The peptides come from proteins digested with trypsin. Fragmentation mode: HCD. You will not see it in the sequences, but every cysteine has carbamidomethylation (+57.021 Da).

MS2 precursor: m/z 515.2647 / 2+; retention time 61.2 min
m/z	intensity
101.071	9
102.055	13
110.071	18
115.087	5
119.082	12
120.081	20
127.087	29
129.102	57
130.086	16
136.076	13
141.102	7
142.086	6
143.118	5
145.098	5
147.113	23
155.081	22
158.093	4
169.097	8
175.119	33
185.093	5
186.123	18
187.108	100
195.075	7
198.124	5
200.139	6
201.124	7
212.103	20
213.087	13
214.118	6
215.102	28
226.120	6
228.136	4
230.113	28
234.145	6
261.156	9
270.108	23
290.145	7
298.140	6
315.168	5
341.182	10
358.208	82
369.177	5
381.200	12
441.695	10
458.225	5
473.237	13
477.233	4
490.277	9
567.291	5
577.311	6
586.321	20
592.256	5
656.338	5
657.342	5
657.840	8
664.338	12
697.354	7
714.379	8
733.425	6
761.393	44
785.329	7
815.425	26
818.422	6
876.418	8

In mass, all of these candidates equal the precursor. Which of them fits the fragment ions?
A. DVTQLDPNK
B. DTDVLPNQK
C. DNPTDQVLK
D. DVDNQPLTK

A - DVTQLDPNK. A count of matched b and y ions gives 8 for A, 1 for B, 1 for C and 3 for D.

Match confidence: 0.99
Peak assignments: Q immonium = 101.071; y(1)-H2O = 129.102; y(1)-NH3 = 130.086; y(1) = 147.113; a(2) = 187.108; b(2) = 215.102; y(2) = 261.156; b(3)-H2O = 298.140; y(3)-NH3 = 341.182; y(3) = 358.208; int TQLD = 458.225; y(4) = 473.237; y(5) = 586.321; y(6)-NH3 = 697.354; y(6) = 714.379; y(7) = 815.425